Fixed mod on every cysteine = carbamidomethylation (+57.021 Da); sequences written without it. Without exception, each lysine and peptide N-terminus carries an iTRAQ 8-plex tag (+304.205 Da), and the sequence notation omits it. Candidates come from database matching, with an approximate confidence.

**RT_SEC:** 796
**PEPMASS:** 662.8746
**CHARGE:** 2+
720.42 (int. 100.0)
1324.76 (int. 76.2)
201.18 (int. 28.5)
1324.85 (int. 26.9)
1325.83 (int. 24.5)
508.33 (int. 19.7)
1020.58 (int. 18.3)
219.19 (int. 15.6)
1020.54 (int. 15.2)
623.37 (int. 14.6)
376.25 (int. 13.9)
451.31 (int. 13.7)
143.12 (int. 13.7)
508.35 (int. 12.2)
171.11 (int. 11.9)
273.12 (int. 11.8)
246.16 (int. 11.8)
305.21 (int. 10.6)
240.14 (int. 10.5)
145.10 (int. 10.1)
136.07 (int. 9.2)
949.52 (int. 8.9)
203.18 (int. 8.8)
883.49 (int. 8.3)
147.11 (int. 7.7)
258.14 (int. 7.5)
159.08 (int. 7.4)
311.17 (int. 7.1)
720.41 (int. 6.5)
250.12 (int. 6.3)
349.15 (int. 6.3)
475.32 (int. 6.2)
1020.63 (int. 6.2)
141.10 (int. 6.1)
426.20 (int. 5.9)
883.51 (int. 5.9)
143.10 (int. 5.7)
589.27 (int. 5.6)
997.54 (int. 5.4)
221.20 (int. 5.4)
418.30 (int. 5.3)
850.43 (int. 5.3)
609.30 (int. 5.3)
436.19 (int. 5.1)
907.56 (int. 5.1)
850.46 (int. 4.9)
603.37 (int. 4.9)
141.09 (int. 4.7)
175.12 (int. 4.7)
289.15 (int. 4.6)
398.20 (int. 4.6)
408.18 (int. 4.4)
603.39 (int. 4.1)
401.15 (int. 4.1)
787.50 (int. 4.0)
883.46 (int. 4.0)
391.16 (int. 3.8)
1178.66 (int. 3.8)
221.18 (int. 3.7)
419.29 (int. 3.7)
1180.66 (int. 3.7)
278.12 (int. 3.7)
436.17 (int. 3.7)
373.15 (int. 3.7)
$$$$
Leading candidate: AVQIAYEAR
Confidence: strong
Molecular formula: C52[13C]7H97N16[15N]O17
Precursor mass error: -8.1 ppm
Explained intensity: 11%
Bond coverage: 7 of 8
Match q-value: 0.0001
Organism: Arachis hypogaea
Measured neutral mass: 1323.735 Da
What each peak is: 175.12 -> y1; 246.16 -> y2; 609.30 -> y5; 850.43 -> y7; 949.52 -> y8; 376.25 -> b1; 475.32 -> b2; 603.37 -> b3; 787.50 -> b5; 136.07 -> immonium Y

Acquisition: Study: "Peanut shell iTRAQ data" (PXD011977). Sample from Arachis hypogaea. Sample details: run type: fraction series; material: shell; extract: high-pH reversed-phase peptide fraction; itraq channels: mixed treatment conditions. enzyme=trypsin. Analysis was carried out on TripleTOF 5600.